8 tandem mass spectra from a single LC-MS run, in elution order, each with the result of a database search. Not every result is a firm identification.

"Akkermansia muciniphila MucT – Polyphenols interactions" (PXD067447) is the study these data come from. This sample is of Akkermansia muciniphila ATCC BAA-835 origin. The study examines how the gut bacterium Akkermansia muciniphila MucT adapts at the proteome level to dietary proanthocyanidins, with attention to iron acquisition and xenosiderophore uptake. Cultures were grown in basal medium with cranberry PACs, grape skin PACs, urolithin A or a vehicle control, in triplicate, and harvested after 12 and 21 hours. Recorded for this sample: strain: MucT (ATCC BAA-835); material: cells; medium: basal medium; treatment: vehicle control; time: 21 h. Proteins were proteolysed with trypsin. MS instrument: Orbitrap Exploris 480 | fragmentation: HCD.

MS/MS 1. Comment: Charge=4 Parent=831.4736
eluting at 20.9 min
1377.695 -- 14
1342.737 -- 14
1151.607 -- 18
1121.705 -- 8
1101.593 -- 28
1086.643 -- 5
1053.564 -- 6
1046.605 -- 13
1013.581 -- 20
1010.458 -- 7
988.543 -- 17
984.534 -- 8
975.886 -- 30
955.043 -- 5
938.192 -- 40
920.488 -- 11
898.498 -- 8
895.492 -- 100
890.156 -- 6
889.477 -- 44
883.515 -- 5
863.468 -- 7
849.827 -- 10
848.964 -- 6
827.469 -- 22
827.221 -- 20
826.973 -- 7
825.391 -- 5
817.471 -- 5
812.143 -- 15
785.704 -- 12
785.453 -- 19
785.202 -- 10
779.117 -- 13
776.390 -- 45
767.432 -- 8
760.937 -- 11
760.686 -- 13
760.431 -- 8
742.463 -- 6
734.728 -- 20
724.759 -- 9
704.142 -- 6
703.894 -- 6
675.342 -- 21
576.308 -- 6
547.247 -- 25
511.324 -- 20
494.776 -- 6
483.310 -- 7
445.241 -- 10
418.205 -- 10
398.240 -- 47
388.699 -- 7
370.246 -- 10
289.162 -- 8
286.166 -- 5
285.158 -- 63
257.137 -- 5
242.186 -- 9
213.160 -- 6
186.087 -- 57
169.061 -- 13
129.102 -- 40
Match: GQVIIKPGTVKPHKNFKAEVYVLTKEEGGR (confidence 0.99)
Annotated peaks:
1377.695 -- 14 <?>
1342.737 -- 14 <y24(2+)>
1151.607 -- 18 <y10>
1121.705 -- 8 <b11>
1101.593 -- 28 <y19(2+)>
1086.643 -- 5 <b20(2+)>
1053.564 -- 6 <?>
1046.605 -- 13 <y28(3+)>
1013.581 -- 20 <y27(3+)>
1010.458 -- 7 <?>
988.543 -- 17 <y9>
984.534 -- 8 <y17(2+)>
975.886 -- 30 <y26(3+)>
955.043 -- 5 <?>
938.192 -- 40 <y25(3+)>
920.488 -- 11 <y16(2+)>
898.498 -- 8 <?>
895.492 -- 100 <y24(3+)>
890.156 -- 6 <?>
889.477 -- 44 <y8>
883.515 -- 5 <b24(3+)>
863.468 -- 7 <y15(2+)>
849.827 -- 10 <b23(3+)>
848.964 -- 6 <?>
827.469 -- 22 <p-17(4+) 13C>
827.221 -- 20 <p-17(4+)>
826.973 -- 7 <p-18(4+)>
825.391 -- 5 <?>
817.471 -- 5 <?>
812.143 -- 15 <b22(3+)>
785.704 -- 12 <y28(4+) 13C2>
785.453 -- 19 <y28(4+) 13C>
785.202 -- 10 <y28(4+)>
779.117 -- 13 <b21(3+)>
776.390 -- 45 <y7>
767.432 -- 8 <?>
760.937 -- 11 <y27(4+) 13C2>
760.686 -- 13 <y27(4+) 13C>
760.431 -- 8 <y27(4+)>
742.463 -- 6 <b14(2+)>
734.728 -- 20 <y19(3+)>
724.759 -- 9 <b20(3+)>
704.142 -- 6 <?>
703.894 -- 6 <?>
675.342 -- 21 <y6>
576.308 -- 6 <y10(2+)>
547.247 -- 25 <y5>
511.324 -- 20 <b5>
494.776 -- 6 <y9(2+)>
483.310 -- 7 <?>
445.241 -- 10 <y8(2+)>
418.205 -- 10 <y4>
398.240 -- 47 <b4>
388.699 -- 7 <y7(2+)>
370.246 -- 10 <a4>
289.162 -- 8 <y3>
286.166 -- 5 <?>
285.158 -- 63 <b3>
257.137 -- 5 <?>
242.186 -- 9 <internal-IK>
213.160 -- 6 <internal-VI>
186.087 -- 57 <b2>
169.061 -- 13 <b2-17>
129.102 -- 40 <?>

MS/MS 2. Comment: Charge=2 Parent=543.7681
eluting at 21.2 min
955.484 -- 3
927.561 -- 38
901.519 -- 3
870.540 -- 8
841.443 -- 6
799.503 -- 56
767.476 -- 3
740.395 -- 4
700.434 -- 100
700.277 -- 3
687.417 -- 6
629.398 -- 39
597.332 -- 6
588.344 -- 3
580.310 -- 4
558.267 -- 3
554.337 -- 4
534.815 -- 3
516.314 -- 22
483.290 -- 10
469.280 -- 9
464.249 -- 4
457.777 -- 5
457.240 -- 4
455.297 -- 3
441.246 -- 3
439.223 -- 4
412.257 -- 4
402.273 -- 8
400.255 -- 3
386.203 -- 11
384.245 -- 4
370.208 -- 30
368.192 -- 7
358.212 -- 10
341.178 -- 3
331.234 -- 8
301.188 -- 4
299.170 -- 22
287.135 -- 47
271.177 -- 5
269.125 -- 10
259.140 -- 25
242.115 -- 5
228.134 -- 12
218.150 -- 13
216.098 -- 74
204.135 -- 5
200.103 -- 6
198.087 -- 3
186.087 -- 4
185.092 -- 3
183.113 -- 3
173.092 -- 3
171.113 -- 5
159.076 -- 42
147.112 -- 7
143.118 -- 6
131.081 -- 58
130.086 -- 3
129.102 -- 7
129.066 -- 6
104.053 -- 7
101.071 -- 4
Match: MNTYIYGPK (confidence 0.90)
Annotated peaks:
955.484 -- 3 <y8>
927.561 -- 38 <?>
901.519 -- 3 <?>
870.540 -- 8 <?>
841.443 -- 6 <y7>
799.503 -- 56 <?>
767.476 -- 3 <?>
740.395 -- 4 <y6>
700.434 -- 100 <?>
700.277 -- 3 <?>
687.417 -- 6 <?>
629.398 -- 39 <?>
597.332 -- 6 <?>
588.344 -- 3 <?>
580.310 -- 4 <?>
558.267 -- 3 <?>
554.337 -- 4 <?>
534.815 -- 3 <?>
516.314 -- 22 <?>
483.290 -- 10 <?>
469.280 -- 9 <?>
464.249 -- 4 <y4>
457.777 -- 5 <?>
457.240 -- 4 <?>
455.297 -- 3 <?>
441.246 -- 3 <?>
439.223 -- 4 <?>
412.257 -- 4 <?>
402.273 -- 8 <?>
400.255 -- 3 <?>
386.203 -- 11 <?>
384.245 -- 4 <?>
370.208 -- 30 <?>
368.192 -- 7 <?>
358.212 -- 10 <?>
341.178 -- 3 <?>
331.234 -- 8 <?>
301.188 -- 4 <y3>
299.170 -- 22 <?>
287.135 -- 47 <?>
271.177 -- 5 <?>
269.125 -- 10 <?>
259.140 -- 25 <?>
242.115 -- 5 <?>
228.134 -- 12 <?>
218.150 -- 13 <?>
216.098 -- 74 <?>
204.135 -- 5 <?>
200.103 -- 6 <?>
198.087 -- 3 <?>
186.087 -- 4 <?>
185.092 -- 3 <?>
183.113 -- 3 <?>
173.092 -- 3 <?>
171.113 -- 5 <?>
159.076 -- 42 <?>
147.112 -- 7 <y1>
143.118 -- 6 <?>
131.081 -- 58 <?>
130.086 -- 3 <y1-17>
129.102 -- 7 <y1-18>
129.066 -- 6 <?>
104.053 -- 7 <imm M>
101.071 -- 4 <?>
Looks chimeric with: SAGAVAINAIAK (2+, m/z 543.32): b2 159.076, b3 216.098, y2 218.150, b4 287.135, y3 331.234, b5 386.203, y4 402.273, b6 457.240, y5 516.314, y6 629.398, y7 700.434, y8 799.503, y9 870.540, y10 927.561

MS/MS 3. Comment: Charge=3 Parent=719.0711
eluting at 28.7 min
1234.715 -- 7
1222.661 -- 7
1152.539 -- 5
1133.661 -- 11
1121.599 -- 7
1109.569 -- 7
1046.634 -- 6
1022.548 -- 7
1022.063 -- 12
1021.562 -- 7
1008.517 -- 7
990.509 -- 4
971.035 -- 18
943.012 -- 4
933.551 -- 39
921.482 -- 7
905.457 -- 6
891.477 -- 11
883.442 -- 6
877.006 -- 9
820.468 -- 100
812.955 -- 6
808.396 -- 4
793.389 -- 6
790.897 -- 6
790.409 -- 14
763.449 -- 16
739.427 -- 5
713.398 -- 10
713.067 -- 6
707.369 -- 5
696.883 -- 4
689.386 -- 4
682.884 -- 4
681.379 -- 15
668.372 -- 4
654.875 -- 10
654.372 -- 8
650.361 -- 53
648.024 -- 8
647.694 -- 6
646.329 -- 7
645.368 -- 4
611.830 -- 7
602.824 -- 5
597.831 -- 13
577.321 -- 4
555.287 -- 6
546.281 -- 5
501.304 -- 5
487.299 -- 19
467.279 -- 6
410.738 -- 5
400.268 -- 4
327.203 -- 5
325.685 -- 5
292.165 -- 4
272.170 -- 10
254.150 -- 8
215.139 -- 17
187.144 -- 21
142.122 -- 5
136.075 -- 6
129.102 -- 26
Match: ITGMKDFKTSLLGIYSKPR (confidence 0.99)
Annotated peaks:
1234.715 -- 7 <y11>
1222.661 -- 7 <b11>
1152.539 -- 5 <?>
1133.661 -- 11 <y10>
1121.599 -- 7 <?>
1109.569 -- 7 <b10>
1046.634 -- 6 <y9>
1022.548 -- 7 <?>
1022.063 -- 12 <y18(2+) 13C>
1021.562 -- 7 <y18(2+)>
1008.517 -- 7 <?>
990.509 -- 4 <?>
971.035 -- 18 <y17(2+)>
943.012 -- 4 <?>
933.551 -- 39 <y8>
921.482 -- 7 <b8>
905.457 -- 6 <?>
891.477 -- 11 <?>
883.442 -- 6 <?>
877.006 -- 9 <y15(2+)>
820.468 -- 100 <y7>
812.955 -- 6 <y14(2+)>
808.396 -- 4 <?>
793.389 -- 6 <b7>
790.897 -- 6 <?>
790.409 -- 14 <?>
763.449 -- 16 <y6>
739.427 -- 5 <?>
713.398 -- 10 <p-17(3+)>
713.067 -- 6 <p-18(3+)>
707.369 -- 5 <?>
696.883 -- 4 <b13(2+)>
689.386 -- 4 <?>
682.884 -- 4 <?>
681.379 -- 15 <y18(3+)>
668.372 -- 4 <b12(2+)>
654.875 -- 10 <?>
654.372 -- 8 <?>
650.361 -- 53 <y5>
648.024 -- 8 <y17(3+) 13C>
647.694 -- 6 <y17(3+)>
646.329 -- 7 <b6>
645.368 -- 4 <?>
611.830 -- 7 <b11(2+)>
602.824 -- 5 <b11-18(2+)>
597.831 -- 13 <?>
577.321 -- 4 <?>
555.287 -- 6 <b10(2+)>
546.281 -- 5 <b10-18(2+)>
501.304 -- 5 <?>
487.299 -- 19 <y4>
467.279 -- 6 <y8(2+)>
410.738 -- 5 <y7(2+)>
400.268 -- 4 <y3>
327.203 -- 5 <?>
325.685 -- 5 <y5(2+)>
292.165 -- 4 <?>
272.170 -- 10 <y2>
254.150 -- 8 <b3-18>
215.139 -- 17 <b2>
187.144 -- 21 <a2>
142.122 -- 5 <?>
136.075 -- 6 <imm Y>
129.102 -- 26 <?>

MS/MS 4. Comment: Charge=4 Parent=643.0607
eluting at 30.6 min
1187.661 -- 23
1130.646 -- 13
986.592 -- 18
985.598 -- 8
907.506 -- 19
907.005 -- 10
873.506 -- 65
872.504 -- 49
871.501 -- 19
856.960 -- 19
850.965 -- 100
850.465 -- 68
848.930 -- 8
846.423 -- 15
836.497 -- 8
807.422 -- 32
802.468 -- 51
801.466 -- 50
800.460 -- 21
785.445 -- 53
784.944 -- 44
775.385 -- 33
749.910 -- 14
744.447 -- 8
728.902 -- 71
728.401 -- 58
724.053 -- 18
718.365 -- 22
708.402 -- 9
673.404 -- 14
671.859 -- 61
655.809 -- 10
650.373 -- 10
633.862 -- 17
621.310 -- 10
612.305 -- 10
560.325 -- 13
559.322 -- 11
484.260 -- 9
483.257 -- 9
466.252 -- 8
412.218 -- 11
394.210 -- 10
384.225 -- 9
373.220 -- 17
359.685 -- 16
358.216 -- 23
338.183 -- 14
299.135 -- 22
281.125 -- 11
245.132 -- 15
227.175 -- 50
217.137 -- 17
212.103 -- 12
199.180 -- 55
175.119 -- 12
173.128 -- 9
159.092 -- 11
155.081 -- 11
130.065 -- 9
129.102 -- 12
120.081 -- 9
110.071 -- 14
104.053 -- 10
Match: NKNHPCVIMWSLGNEAGPGQNFR (confidence 0.90)
Annotated peaks:
1187.661 -- 23 <?>
1130.646 -- 13 <?>
986.592 -- 18 <?>
985.598 -- 8 <?>
907.506 -- 19 <?>
907.005 -- 10 <?>
873.506 -- 65 <?>
872.504 -- 49 <?>
871.501 -- 19 <?>
856.960 -- 19 <?>
850.965 -- 100 <?>
850.465 -- 68 <?>
848.930 -- 8 <?>
846.423 -- 15 <y8>
836.497 -- 8 <?>
807.422 -- 32 <?>
802.468 -- 51 <?>
801.466 -- 50 <?>
800.460 -- 21 <?>
785.445 -- 53 <?>
784.944 -- 44 <?>
775.385 -- 33 <y7>
749.910 -- 14 <?>
744.447 -- 8 <?>
728.902 -- 71 <?>
728.401 -- 58 <?>
724.053 -- 18 <?>
718.365 -- 22 <y6>
708.402 -- 9 <?>
673.404 -- 14 <?>
671.859 -- 61 <?>
655.809 -- 10 <b11(2+)>
650.373 -- 10 <?>
633.862 -- 17 <?>
621.310 -- 10 <y5>
612.305 -- 10 <?>
560.325 -- 13 <?>
559.322 -- 11 <?>
484.260 -- 9 <?>
483.257 -- 9 <?>
466.252 -- 8 <?>
412.218 -- 11 <?>
394.210 -- 10 <?>
384.225 -- 9 <?>
373.220 -- 17 <?>
359.685 -- 16 <y6(2+)>
358.216 -- 23 <?>
338.183 -- 14 <?>
299.135 -- 22 <?>
281.125 -- 11 <?>
245.132 -- 15 <?>
227.175 -- 50 <?>
217.137 -- 17 <?>
212.103 -- 12 <?>
199.180 -- 55 <?>
175.119 -- 12 <y1>
173.128 -- 9 <?>
159.092 -- 11 <imm W>
155.081 -- 11 <?>
130.065 -- 9 <?>
129.102 -- 12 <?>
120.081 -- 9 <imm F>
110.071 -- 14 <imm H>
104.053 -- 10 <imm M>

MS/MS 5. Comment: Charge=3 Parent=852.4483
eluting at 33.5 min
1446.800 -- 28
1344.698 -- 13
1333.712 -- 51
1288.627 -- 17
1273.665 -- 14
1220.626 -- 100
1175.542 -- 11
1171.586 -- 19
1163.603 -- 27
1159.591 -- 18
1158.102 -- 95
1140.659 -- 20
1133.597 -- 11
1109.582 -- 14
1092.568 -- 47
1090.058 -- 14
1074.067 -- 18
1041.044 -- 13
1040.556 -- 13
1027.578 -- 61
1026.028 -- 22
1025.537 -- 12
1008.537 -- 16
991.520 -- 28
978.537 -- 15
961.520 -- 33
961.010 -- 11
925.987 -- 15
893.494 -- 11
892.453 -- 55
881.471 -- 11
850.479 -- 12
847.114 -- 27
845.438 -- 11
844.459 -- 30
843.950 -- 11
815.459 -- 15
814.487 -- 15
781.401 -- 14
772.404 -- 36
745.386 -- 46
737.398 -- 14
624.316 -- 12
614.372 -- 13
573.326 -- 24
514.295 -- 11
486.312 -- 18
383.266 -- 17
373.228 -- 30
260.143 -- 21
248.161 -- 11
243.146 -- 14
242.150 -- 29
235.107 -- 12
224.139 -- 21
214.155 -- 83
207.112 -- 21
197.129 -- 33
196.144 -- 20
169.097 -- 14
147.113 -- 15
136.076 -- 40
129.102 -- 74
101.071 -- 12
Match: [-17.0265]-QLPAM[+15.9949]DDAFAEKVLPGKNLEELK (confidence 0.60); alternatively none of these (confidence 0.40)
Annotated peaks:
1446.800 -- 28 <?>
1344.698 -- 13 <?>
1333.712 -- 51 <?>
1288.627 -- 17 <?>
1273.665 -- 14 <?>
1220.626 -- 100 <?>
1175.542 -- 11 <?>
1171.586 -- 19 <?>
1163.603 -- 27 <?>
1159.591 -- 18 <?>
1158.102 -- 95 <?>
1140.659 -- 20 <y10>
1133.597 -- 11 <?>
1109.582 -- 14 <?>
1092.568 -- 47 <?>
1090.058 -- 14 <?>
1074.067 -- 18 <?>
1041.044 -- 13 <?>
1040.556 -- 13 <?>
1027.578 -- 61 <y9>
1026.028 -- 22 <?>
1025.537 -- 12 <?>
1008.537 -- 16 <y18(2+)>
991.520 -- 28 <?>
978.537 -- 15 <?>
961.520 -- 33 <?>
961.010 -- 11 <?>
925.987 -- 15 <?>
893.494 -- 11 <?>
892.453 -- 55 <?>
881.471 -- 11 <?>
850.479 -- 12 <?>
847.114 -- 27 <?>
845.438 -- 11 <?>
844.459 -- 30 <?>
843.950 -- 11 <?>
815.459 -- 15 <?>
814.487 -- 15 <?>
781.401 -- 14 <?>
772.404 -- 36 <?>
745.386 -- 46 <y20(3+)>
737.398 -- 14 <?>
624.316 -- 12 <?>
614.372 -- 13 <?>
573.326 -- 24 <?>
514.295 -- 11 <y9(2+)>
486.312 -- 18 <?>
383.266 -- 17 <?>
373.228 -- 30 <?>
260.143 -- 21 <?>
248.161 -- 11 <?>
243.146 -- 14 <?>
242.150 -- 29 <?>
235.107 -- 12 <?>
224.139 -- 21 <?>
214.155 -- 83 <?>
207.112 -- 21 <b2-18>
197.129 -- 33 <a2>
196.144 -- 20 <?>
169.097 -- 14 <?>
147.113 -- 15 <y1>
136.076 -- 40 <?>
129.102 -- 74 <y1-18>
101.071 -- 12 <imm Q>

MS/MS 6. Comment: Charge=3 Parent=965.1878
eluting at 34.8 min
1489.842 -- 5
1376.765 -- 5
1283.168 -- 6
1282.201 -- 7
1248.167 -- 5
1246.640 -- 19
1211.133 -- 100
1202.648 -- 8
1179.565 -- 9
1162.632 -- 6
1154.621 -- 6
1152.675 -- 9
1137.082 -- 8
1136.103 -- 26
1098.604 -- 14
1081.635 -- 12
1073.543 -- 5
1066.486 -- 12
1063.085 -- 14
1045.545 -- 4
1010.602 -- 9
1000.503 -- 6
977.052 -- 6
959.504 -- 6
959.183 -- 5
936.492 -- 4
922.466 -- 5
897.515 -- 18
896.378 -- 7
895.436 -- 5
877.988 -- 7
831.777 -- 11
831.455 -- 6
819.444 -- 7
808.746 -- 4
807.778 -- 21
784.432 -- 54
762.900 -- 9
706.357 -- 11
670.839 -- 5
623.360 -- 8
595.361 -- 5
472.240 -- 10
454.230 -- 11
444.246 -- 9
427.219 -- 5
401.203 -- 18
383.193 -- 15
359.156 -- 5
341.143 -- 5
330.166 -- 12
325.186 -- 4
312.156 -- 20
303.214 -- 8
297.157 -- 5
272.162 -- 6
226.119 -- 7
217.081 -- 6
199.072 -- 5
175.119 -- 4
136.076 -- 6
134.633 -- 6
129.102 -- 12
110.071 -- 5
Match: ESLAAPQAGDVVHQLSHAAIIPSSLQPR with an M+1 precursor (confidence 0.90)
Annotated peaks:
1489.842 -- 5 <y14>
1376.765 -- 5 <y13>
1283.168 -- 6 <?>
1282.201 -- 7 <y25(2+)>
1248.167 -- 5 <?>
1246.640 -- 19 <?>
1211.133 -- 100 <?>
1202.648 -- 8 <y23-17(2+)>
1179.565 -- 9 <?>
1162.632 -- 6 <y22(2+)>
1154.621 -- 6 <?>
1152.675 -- 9 <y11>
1137.082 -- 8 <?>
1136.103 -- 26 <?>
1098.604 -- 14 <y21(2+)>
1081.635 -- 12 <y10>
1073.543 -- 5 <?>
1066.486 -- 12 <?>
1063.085 -- 14 <y20(2+)>
1045.545 -- 4 <?>
1010.602 -- 9 <y9>
1000.503 -- 6 <?>
977.052 -- 6 <y18(2+)>
959.504 -- 6 <?>
959.183 -- 5 <p-17(3+)>
936.492 -- 4 <?>
922.466 -- 5 <?>
897.515 -- 18 <y8>
896.378 -- 7 <?>
895.436 -- 5 <?>
877.988 -- 7 <y16(2+)>
831.777 -- 11 <?>
831.455 -- 6 <?>
819.444 -- 7 <?>
808.746 -- 4 <?>
807.778 -- 21 <?>
784.432 -- 54 <y7>
762.900 -- 9 <?>
706.357 -- 11 <?>
670.839 -- 5 <?>
623.360 -- 8 <?>
595.361 -- 5 <?>
472.240 -- 10 <b5>
454.230 -- 11 <b5-18>
444.246 -- 9 <a5>
427.219 -- 5 <?>
401.203 -- 18 <b4>
383.193 -- 15 <b4-18>
359.156 -- 5 <?>
341.143 -- 5 <?>
330.166 -- 12 <b3>
325.186 -- 4 <?>
312.156 -- 20 <b3-18>
303.214 -- 8 <?>
297.157 -- 5 <internal-APQ>
272.162 -- 6 <internal-SLA>
226.119 -- 7 <internal-PQ>
217.081 -- 6 <b2>
199.072 -- 5 <b2-18>
175.119 -- 4 <y1>
136.076 -- 6 <?>
134.633 -- 6 <?>
129.102 -- 12 <?>
110.071 -- 5 <imm H>

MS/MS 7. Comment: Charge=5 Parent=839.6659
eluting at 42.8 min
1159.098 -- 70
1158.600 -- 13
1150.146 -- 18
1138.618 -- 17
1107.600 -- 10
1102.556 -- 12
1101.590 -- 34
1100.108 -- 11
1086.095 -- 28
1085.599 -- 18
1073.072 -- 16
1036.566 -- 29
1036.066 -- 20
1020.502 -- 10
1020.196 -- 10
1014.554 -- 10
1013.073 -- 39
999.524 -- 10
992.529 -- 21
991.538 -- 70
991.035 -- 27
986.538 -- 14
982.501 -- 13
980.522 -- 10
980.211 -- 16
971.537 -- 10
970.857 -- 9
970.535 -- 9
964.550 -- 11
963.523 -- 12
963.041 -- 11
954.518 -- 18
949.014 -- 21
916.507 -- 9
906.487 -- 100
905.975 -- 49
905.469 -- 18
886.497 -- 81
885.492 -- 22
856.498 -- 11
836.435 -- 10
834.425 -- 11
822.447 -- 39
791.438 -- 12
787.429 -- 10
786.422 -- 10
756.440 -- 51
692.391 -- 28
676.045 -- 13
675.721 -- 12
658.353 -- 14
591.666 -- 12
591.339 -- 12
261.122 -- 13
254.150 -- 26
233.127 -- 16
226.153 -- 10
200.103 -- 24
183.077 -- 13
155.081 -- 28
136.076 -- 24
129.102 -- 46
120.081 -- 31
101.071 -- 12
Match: TGKPFFLYLAFPAPHGNLVVPGVPYPSGGGLKGGLQWVKK (confidence 0.90)
Annotated peaks:
1159.098 -- 70 <?>
1158.600 -- 13 <?>
1150.146 -- 18 <?>
1138.618 -- 17 <b10>
1107.600 -- 10 <?>
1102.556 -- 12 <?>
1101.590 -- 34 <?>
1100.108 -- 11 <?>
1086.095 -- 28 <b20(2+) 13C>
1085.599 -- 18 <b20(2+)>
1073.072 -- 16 <?>
1036.566 -- 29 <b19(2+) 13C>
1036.066 -- 20 <b19(2+)>
1020.502 -- 10 <?>
1020.196 -- 10 <?>
1014.554 -- 10 <?>
1013.073 -- 39 <y20(2+)>
999.524 -- 10 <?>
992.529 -- 21 <?>
991.538 -- 70 <?>
991.035 -- 27 <?>
986.538 -- 14 <b18(2+)>
982.501 -- 13 <?>
980.522 -- 10 <?>
980.211 -- 16 <?>
971.537 -- 10 <?>
970.857 -- 9 <?>
970.535 -- 9 <y29(3+)>
964.550 -- 11 <y19(2+)>
963.523 -- 12 <?>
963.041 -- 11 <?>
954.518 -- 18 <b8>
949.014 -- 21 <?>
916.507 -- 9 <?>
906.487 -- 100 <?>
905.975 -- 49 <?>
905.469 -- 18 <?>
886.497 -- 81 <y17(2+)>
885.492 -- 22 <?>
856.498 -- 11 <?>
836.435 -- 10 <?>
834.425 -- 11 <?>
822.447 -- 39 <?>
791.438 -- 12 <b7>
787.429 -- 10 <?>
786.422 -- 10 <?>
756.440 -- 51 <y15(2+)>
692.391 -- 28 <?>
676.045 -- 13 <?>
675.721 -- 12 <y20(3+)>
658.353 -- 14 <?>
591.666 -- 12 <?>
591.339 -- 12 <y17(3+)>
261.122 -- 13 <?>
254.150 -- 26 <internal-VPG>
233.127 -- 16 <?>
226.153 -- 10 <?>
200.103 -- 24 <?>
183.077 -- 13 <?>
155.081 -- 28 <?>
136.076 -- 24 <imm Y>
129.102 -- 46 <y1-18>
120.081 -- 31 <imm F>
101.071 -- 12 <imm Q>

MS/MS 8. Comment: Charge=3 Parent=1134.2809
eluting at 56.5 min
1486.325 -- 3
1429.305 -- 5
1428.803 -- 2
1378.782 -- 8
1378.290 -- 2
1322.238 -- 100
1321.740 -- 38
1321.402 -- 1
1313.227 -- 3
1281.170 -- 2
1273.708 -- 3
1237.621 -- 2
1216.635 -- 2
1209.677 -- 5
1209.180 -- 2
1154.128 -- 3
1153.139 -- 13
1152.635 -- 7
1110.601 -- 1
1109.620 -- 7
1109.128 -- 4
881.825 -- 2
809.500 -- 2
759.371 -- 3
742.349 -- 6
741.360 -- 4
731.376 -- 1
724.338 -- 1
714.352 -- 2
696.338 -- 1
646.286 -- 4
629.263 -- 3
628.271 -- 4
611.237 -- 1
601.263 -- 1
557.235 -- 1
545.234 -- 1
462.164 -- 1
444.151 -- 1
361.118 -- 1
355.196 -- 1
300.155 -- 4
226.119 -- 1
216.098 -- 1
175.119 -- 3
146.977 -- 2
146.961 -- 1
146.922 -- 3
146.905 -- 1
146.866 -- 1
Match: LADMNTLPQISPQAALNLVRNMAEGLLTLHR (confidence 0.90)
Annotated peaks:
1486.325 -- 3 <?>
1429.305 -- 5 <y26(2+) 13C>
1428.803 -- 2 <y26(2+)>
1378.782 -- 8 <?>
1378.290 -- 2 <y25(2+)>
1322.238 -- 100 <y24(2+) 13C>
1321.740 -- 38 <y24(2+)>
1321.402 -- 1 <?>
1313.227 -- 3 <y24-17(2+)>
1281.170 -- 2 <?>
1273.708 -- 3 <?>
1237.621 -- 2 <y11-17>
1216.635 -- 2 <?>
1209.677 -- 5 <y22(2+) 13C>
1209.180 -- 2 <y22(2+)>
1154.128 -- 3 <?>
1153.139 -- 13 <y21(2+) 13C>
1152.635 -- 7 <y21(2+)>
1110.601 -- 1 <?>
1109.620 -- 7 <y20(2+) 13C>
1109.128 -- 4 <y20(2+)>
881.825 -- 2 <?>
809.500 -- 2 <y7>
759.371 -- 3 <b7>
742.349 -- 6 <b7-17>
741.360 -- 4 <b7-18>
731.376 -- 1 <a7>
724.338 -- 1 <?>
714.352 -- 2 <?>
696.338 -- 1 <?>
646.286 -- 4 <b6>
629.263 -- 3 <b6-17>
628.271 -- 4 <b6-18>
611.237 -- 1 <?>
601.263 -- 1 <?>
557.235 -- 1 <?>
545.234 -- 1 <b5>
462.164 -- 1 <internal-DMNT>
444.151 -- 1 <?>
361.118 -- 1 <internal-DMN>
355.196 -- 1 <?>
300.155 -- 4 <b3>
226.119 -- 1 <?>
216.098 -- 1 <?>
175.119 -- 3 <y1>
146.977 -- 2 <?>
146.961 -- 1 <?>
146.922 -- 3 <?>
146.905 -- 1 <?>
146.866 -- 1 <?>